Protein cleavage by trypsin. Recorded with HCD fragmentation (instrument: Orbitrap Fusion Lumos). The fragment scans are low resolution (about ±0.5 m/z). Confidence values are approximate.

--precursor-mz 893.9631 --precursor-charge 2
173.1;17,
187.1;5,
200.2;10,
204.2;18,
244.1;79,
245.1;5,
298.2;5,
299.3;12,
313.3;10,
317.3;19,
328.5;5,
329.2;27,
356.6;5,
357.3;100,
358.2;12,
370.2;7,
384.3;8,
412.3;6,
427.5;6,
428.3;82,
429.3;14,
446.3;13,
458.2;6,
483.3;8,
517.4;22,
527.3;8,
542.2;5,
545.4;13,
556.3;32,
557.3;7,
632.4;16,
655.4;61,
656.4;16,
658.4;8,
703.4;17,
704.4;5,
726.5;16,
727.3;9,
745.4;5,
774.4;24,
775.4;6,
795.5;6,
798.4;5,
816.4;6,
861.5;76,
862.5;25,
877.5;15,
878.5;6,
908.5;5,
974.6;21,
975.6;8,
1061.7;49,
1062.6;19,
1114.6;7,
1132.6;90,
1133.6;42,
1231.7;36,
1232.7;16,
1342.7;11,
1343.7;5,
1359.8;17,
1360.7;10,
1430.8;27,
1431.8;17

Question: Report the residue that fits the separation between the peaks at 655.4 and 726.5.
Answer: It works out to 71.1, which fits alanine (A) (residue mass 71.0).

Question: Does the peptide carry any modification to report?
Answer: The answer is yes: carbamylation on the N-terminus.

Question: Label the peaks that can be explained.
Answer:
y2 +GK: 204.2
y3 +I: 317.3
y4 +E: 446.3
y5 +A: 517.4
y6 +D: 632.4
y7 +A: 703.4
y8 +A: 774.4
y9 +S: 861.5
y10 +I: 974.6
y11 +S: 1061.7
y12 +A: 1132.6
y13 +V: 1231.7
y14 +Q: 1359.8
y15 +A: 1430.8
b1 +(+43.01)-E: 173.1
b2 +A: 244.1
b3 +I: 357.3
b4 +A: 428.3
b5 +Q: 556.3
b6 +V: 655.4
b7 +A: 726.5
y2-NH3: 187.1
y3-H2O: 299.3
y12-H2O: 1114.6
y14-NH3: 1342.7
b8-H2O: 795.5
b9-H2O: 908.5
a3: 329.2
b3 13C: 358.2
b5 13C: 557.3
b6 13C: 656.4
y7 13C: 704.4
b7 13C: 727.3
y8 13C: 775.4
y9 13C: 862.5
y10 13C: 975.6
y11 13C: 1062.6
y12 13C: 1133.6
y13 13C: 1232.7
y14-NH3 13C: 1343.7
y14 13C: 1360.7
y15 13C: 1431.8

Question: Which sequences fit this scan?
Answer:
1) (+43.01)-EAIAQVASISAADAEIGK (prob. 0.90)